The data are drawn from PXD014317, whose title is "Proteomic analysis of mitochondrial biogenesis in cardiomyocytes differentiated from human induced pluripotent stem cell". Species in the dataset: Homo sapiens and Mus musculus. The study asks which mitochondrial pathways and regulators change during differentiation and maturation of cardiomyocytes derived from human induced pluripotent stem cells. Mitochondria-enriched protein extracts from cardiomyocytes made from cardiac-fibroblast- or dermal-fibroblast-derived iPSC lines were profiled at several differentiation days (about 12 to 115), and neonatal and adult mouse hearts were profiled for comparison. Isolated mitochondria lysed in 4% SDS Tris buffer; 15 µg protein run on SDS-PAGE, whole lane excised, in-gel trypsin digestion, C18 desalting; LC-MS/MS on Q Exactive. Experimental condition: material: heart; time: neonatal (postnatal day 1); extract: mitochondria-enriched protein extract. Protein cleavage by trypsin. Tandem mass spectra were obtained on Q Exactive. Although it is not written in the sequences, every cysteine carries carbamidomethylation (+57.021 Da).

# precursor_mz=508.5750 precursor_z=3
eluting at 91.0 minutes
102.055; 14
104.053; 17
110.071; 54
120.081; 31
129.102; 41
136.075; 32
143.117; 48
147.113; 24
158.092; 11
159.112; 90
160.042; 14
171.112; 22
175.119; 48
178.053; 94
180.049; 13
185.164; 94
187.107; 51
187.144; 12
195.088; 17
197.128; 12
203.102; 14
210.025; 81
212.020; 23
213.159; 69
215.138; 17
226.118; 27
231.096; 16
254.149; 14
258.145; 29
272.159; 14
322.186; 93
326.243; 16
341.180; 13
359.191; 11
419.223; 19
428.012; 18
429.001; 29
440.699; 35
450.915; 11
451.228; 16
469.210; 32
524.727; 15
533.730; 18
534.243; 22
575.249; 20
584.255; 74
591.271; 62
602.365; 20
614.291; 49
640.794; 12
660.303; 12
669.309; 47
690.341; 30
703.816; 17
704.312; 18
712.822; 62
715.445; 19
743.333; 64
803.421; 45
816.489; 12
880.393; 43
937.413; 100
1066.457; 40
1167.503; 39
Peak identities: {"175.119": "y1 +R", "322.186": "y2 +F", "451.228": "y3 +E", "226.118": "y3^2", "614.291": "y4 +Y", "743.333": "y5 +E", "880.393": "y6 +H", "440.699": "y6^2", "937.413": "y7 +G", "469.210": "y7^2", "1066.457": "y8 +E", "533.730": "y8^2", "1167.503": "y9 +T", "584.255": "y9^2", "640.794": "y10^2 +L", "669.309": "y11^2 +G", "712.822": "y12^2 +S", "187.107": "b2 +VS", "158.092": "y1-NH3", "524.727": "y8-H2O^2", "575.249": "y9-H2O^2", "660.303": "y11-H2O^2", "703.816": "y12-H2O^2", "704.312": "y12-NH3^2", "159.112": "a2", "143.117": "internal-GL-CO", "171.112": "internal-GL", "187.144": "internal-LT-CO", "195.088": "internal-GH", "197.128": "internal-LT-H2O", "203.102": "internal-TE-CO", "215.138": "internal-LT", "231.096": "internal-TE", "254.149": "internal-GLT-H2O", "258.145": "internal-SGL", "272.159": "internal-GLT", "359.191": "internal-SGLT", "102.055": "imm. E", "110.071": "imm. H", "120.081": "imm. F", "136.075": "imm. Y"}
ID: VSGLTEGHEYEFR
Est. probability: 99%
Error: -1.3 ppm; Bonds covered: 12 of 12; Precursor neutral mass: 1522.703 Da